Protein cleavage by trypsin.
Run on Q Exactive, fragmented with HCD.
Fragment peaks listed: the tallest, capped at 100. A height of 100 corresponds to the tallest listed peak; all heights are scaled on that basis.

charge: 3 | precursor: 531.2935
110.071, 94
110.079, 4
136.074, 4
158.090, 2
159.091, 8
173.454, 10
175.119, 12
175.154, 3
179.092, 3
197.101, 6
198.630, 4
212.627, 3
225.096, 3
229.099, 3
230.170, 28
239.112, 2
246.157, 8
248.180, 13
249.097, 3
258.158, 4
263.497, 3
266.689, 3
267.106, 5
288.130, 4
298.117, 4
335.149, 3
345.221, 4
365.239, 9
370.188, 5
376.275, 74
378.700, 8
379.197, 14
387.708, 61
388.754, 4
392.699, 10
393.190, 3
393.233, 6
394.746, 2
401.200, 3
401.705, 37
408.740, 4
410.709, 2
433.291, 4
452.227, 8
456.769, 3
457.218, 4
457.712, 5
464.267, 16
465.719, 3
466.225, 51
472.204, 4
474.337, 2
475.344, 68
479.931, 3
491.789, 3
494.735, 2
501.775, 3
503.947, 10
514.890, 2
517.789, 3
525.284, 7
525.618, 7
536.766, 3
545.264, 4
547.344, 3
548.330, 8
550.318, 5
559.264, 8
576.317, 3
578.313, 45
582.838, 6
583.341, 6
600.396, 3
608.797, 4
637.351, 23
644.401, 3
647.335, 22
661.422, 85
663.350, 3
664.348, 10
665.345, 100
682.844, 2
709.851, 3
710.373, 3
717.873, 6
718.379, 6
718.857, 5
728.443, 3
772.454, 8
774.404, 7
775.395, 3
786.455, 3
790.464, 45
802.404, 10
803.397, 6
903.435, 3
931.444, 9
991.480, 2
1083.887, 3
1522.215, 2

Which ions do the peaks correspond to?
376.275,y(1) +K(+229.16)
475.344,y(2) +V
661.422,y(3) +W
790.464,y(4) +E
393.233,b(1) +(+229.16)-Y
464.267,b(2) +A
578.313,b(3) +N
665.345,b(4) +S
802.404,b(5) +H
401.705,b(5)++
931.444,b(6) +E
466.225,b(6)++
559.264,b(7)++ +W
608.797,b(8)++ +V
644.401,y(3)-NH3
772.454,y(4)-H2O
647.335,b(4)-H2O
392.699,b(5)-H2O++
393.190,b(5)-NH3++
457.218,b(6)-H2O++
457.712,b(6)-NH3++
365.239,a(1)
550.318,a(3)
637.351,a(4)
774.404,a(5)
525.284,precursor-H2O+++
525.618,precursor-NH3+++
197.101,internal SH-CO
225.096,internal SH
239.112,internal HE-CO
249.097,internal HE-H2O
267.106,internal HE
110.071,imm H
136.074,imm Y
159.091,imm W
230.170,cleaved tag

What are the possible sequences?
(+229.16)-YANSHEWVK(+229.16)
Confidence: 0.99
Alternatives: none

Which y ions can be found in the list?
y1, y2, y3 and y4.

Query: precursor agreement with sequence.
By calculation the m/z is 531.2926, which means an error of +1.7 ppm.

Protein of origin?
Glycine cleavage system H protein 3, mitochondrial (GDH3, Q9LQL0), residues 44 to 52; the same sequence is also encoded elsewhere (other genes: 3).